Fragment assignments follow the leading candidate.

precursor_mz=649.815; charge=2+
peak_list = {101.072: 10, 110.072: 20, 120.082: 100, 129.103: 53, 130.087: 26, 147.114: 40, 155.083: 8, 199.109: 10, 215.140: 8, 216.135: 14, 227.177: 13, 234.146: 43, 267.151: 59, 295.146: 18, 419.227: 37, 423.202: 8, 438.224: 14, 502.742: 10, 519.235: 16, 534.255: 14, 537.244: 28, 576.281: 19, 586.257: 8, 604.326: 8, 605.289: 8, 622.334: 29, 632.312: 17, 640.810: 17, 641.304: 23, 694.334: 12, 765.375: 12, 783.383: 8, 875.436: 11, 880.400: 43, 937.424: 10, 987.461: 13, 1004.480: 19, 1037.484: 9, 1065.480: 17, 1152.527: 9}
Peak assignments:
mz,ion
147.114,y1 +K
234.146,y2 +S
419.227,y4 +GQ
534.255,y5 +N[+0.9840]
605.289,y6 +A
875.436,y8 +NR
438.224,y8++
1004.480,y9 +E
502.742,y9++
576.281,y10++ +F
295.146,b2 +FF
694.334,b5 +ENR
765.375,b6 +A
880.400,b7 +N[+0.9840]
937.424,b8 +G
1065.480,b9 +Q
129.103,y1-H2O
130.087,y1-NH3
216.135,y2-H2O
987.461,y9-NH3
267.151,a2
1037.484,a9
640.810,precursor-H2O++
641.304,precursor-NH3++
101.072,imm Q
120.082,imm F
Peptide call: FFENRAN[+0.9840]GQSK (very high, 99%)
Formula: C56H83N17O19
Share of listed intensity explained: 78%
Cleavages seen: 9 of 10
Species: Homo sapiens
Observed mass: 1297.615 Da
Order taken from the database: N4-R5

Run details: Sample source (organism): Homo sapiens. Sample conditions: method: Q Exactive, LC-MS/MS. For digestion, trypsin was used. The method of fragmentation was HCD.